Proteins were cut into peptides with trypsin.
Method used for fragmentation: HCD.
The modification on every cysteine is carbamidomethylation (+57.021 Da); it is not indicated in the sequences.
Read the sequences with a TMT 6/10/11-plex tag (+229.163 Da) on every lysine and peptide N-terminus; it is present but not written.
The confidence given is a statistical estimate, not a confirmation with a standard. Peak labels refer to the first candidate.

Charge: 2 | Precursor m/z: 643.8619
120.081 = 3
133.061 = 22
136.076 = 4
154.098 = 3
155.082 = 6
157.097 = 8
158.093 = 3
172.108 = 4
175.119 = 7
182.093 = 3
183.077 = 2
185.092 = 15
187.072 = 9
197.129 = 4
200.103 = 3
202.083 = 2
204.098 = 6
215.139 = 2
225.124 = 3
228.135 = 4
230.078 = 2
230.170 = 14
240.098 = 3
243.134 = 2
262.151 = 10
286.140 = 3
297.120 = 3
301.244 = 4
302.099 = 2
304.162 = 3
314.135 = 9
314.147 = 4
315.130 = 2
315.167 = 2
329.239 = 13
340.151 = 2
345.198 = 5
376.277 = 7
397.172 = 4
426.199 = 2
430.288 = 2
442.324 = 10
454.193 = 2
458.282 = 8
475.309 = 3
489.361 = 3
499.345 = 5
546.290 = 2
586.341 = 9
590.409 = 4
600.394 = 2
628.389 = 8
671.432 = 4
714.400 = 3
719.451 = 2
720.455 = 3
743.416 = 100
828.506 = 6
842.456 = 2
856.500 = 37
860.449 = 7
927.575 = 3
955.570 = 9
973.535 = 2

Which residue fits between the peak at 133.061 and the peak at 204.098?
Gap of 71.037 observed, consistent with residue mass 71.037 for alanine (A).

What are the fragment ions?
y1 = 133.061; int. QA-CO = 172.108; y2-NH3 = 187.072; int. QA = 200.103; y2 = 204.098; int. VQ = 228.135; tag ion = 230.170; a1 = 301.244; int. GED = 302.099; y3-H2O = 314.147; y3-NH3 = 315.130; b1 = 329.239; b2 = 442.324; b3 = 499.345; a4 = 600.394; b4 = 628.389; b5 = 743.416; a6 = 828.506; b6 = 856.500; a7 = 927.575; b7 = 955.570

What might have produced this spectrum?
VIGEDLVQAN (confidence 99%)

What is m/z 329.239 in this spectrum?
Ion b1 is the peak at m/z 329.239: the first residue (V), charge 1+.

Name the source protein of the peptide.
Dipeptidase B, isoform A (Dip-B, Q9VFQ9), residues 431 to 440.

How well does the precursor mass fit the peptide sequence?
Calculation gives m/z 643.8613, hence an error of +0.9 ppm.

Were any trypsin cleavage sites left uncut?
No missed cleavages.